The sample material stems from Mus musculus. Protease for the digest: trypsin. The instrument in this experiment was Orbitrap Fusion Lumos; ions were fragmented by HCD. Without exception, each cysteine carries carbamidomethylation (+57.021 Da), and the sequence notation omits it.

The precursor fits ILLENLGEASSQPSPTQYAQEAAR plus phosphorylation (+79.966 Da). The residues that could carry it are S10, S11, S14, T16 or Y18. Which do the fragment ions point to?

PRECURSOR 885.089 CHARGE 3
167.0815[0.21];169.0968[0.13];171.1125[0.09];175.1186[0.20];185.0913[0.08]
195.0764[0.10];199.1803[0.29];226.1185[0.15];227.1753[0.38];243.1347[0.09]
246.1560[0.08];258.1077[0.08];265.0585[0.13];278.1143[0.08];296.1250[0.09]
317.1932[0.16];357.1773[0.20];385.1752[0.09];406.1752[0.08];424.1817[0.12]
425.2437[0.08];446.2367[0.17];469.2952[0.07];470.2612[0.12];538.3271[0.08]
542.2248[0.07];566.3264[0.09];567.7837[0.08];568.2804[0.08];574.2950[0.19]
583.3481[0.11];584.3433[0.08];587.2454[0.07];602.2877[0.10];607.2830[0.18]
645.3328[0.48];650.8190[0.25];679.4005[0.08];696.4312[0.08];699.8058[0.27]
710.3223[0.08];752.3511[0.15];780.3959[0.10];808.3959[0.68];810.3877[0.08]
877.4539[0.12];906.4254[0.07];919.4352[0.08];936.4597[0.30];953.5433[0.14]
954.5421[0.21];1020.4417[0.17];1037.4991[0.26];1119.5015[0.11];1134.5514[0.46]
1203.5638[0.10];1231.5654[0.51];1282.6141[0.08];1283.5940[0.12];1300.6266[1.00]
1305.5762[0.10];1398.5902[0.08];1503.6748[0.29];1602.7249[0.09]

Site assignment: S14 (ILLENLGEASSQPS(+79.97)PTQYAQEAAR). Fits S14, not T16: y(10)^2 at 567.7837, y(9) at 1037.4991 and y(10) at 1134.5514. ion(s): y(12)^2 at 699.8058 and y(12) at 1398.5902 | fits: S14 | does not fit: S11. The modification must be on S14, not on S10, to fit y(12)^2 at 699.8058 and y(12) at 1398.5902.

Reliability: near certain, 99%
Interpreted peaks:
m/z 171.11: internal-LG
m/z 175.12: y(1)
m/z 199.18: a(2)
m/z 226.12: internal-QP
m/z 227.18: b(2)
m/z 243.13: internal-LE
m/z 246.16: y(2)
m/z 258.11: internal-QE
m/z 265.06: internal-PS(+79.97)
m/z 317.19: y(3)
m/z 357.18: internal-LEN
m/z 446.24: y(4)
m/z 469.30: b(4)
m/z 470.26: internal-LLEN
m/z 566.33: b(5)-NH3
m/z 567.78: y(10)^2
m/z 568.28: y(10)^2+i
m/z 574.30: y(5)
m/z 583.35: b(5)
m/z 602.29: y(11)-H3PO4^2
m/z 645.33: y(6)
m/z 650.82: y(12)-H3PO4^2
m/z 679.40: b(6)-NH3
m/z 696.43: b(6)
m/z 699.81: y(12)^2
m/z 808.40: y(7)
m/z 919.44: y(8)-NH3
m/z 936.46: y(8)
m/z 953.54: b(9)
m/z 1037.50: y(9)
m/z 1134.55: y(10)
m/z 1203.56: y(11)-H3PO4
m/z 1300.63: y(12)-H3PO4
m/z 1398.59: y(12)